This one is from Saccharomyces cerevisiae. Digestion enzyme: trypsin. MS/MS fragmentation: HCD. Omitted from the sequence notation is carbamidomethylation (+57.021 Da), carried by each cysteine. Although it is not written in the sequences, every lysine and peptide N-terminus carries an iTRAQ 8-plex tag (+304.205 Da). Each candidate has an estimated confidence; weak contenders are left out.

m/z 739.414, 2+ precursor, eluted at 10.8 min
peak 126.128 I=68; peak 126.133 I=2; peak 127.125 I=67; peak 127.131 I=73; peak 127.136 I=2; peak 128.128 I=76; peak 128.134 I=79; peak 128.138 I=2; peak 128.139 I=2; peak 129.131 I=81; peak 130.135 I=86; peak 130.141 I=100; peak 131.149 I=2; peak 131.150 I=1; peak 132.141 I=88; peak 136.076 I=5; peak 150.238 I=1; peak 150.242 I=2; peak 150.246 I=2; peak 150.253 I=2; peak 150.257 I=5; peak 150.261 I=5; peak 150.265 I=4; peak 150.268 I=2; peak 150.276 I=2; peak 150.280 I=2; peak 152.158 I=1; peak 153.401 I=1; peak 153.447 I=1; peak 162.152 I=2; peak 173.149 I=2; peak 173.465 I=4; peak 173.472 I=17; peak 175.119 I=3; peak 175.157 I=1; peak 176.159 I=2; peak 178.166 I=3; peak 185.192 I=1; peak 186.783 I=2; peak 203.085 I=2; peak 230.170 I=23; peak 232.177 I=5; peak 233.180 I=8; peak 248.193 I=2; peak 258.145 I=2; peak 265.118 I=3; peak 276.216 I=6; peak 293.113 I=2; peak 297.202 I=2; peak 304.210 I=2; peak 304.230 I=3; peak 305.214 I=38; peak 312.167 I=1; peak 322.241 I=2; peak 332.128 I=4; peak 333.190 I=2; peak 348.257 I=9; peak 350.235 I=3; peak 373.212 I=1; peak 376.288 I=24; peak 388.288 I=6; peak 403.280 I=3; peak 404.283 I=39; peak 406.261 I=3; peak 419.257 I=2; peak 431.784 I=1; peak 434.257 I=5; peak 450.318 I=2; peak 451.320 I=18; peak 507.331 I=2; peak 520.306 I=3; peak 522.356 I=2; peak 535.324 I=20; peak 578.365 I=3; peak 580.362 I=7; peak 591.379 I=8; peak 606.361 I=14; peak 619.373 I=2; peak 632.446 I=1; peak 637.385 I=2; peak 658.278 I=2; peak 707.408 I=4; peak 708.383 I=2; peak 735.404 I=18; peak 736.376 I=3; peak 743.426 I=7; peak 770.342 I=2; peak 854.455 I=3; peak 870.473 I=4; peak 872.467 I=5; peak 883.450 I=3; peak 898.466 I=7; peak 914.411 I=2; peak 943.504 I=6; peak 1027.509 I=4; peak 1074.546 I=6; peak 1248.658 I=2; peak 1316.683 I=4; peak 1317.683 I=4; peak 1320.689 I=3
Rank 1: VMAEYEK
Match confidence: high, 99%
Next best: none
Monoisotopic mass: 1476.8108 Da | Bonds covered: 6 of 6 | From protein: Eukaryotic translation initiation factor 5B (FUN12, P39730) | Position in protein: 458-464 | Organism: Saccharomyces cerevisiae | Precursor neutral mass: 1476.813 Da | Order taken from the database: none
Labelled peaks: 404.283: b1, 305.214: whole tag, 376.288: a1, 535.324: b2, 451.320: y1, 735.404: b4, 606.361: b3, 898.466: b5, 580.362: y2, 743.426: y3, 1074.546: y6, 943.504: y5, 136.076: imm. Y, 872.467: y4, 707.408: a4, 1027.509: b6, 870.473: a5, 578.365: a3, 854.455: y4-18, 507.331: a2